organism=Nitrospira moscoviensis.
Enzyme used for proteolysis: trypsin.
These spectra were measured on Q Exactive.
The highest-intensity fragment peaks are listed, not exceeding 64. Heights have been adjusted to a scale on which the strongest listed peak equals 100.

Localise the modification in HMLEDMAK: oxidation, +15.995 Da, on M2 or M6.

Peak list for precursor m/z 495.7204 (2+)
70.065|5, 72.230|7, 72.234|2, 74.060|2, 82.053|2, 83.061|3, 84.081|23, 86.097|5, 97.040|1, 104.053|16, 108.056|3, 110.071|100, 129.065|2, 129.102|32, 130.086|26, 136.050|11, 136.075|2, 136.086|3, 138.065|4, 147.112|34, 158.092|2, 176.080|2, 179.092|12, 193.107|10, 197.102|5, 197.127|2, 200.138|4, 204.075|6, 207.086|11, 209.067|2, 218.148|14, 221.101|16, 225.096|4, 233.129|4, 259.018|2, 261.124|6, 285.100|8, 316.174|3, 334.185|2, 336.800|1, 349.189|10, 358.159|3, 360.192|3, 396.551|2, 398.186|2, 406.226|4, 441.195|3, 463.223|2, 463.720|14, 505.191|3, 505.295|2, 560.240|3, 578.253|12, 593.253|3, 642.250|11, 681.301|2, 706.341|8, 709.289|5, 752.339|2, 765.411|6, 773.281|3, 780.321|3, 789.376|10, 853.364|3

The modification is placed on M2, which gives HM(+15.99)LEDMAK. M2 fits b2 at 285.100, y3 at 349.189 and b5 at 642.250; the alternative, M6, fails to.

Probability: 99%
Annotated peaks:
110.071,H immonium
147.112,y1
129.102,y1-18
130.086,y1-17
84.081,K-17 immonium
221.101,b2-64
104.053,M immonium
218.148,y2
463.720,p-64^2+
578.253,b5-64
642.250,b5
349.189,y3
789.376,y7-64
285.100,b2
706.341,y6
261.124,internal-M(+15.99)L
86.097,L/I immonium
709.289,b6-64
233.129,internal-M(+15.99)L-28
200.138,y2-18
853.364,y7
358.159,internal-LED
773.281,b6
505.191,internal-M(+15.99)LED
593.253,y5
398.186,b3
334.185,b3-64
463.223,b4-64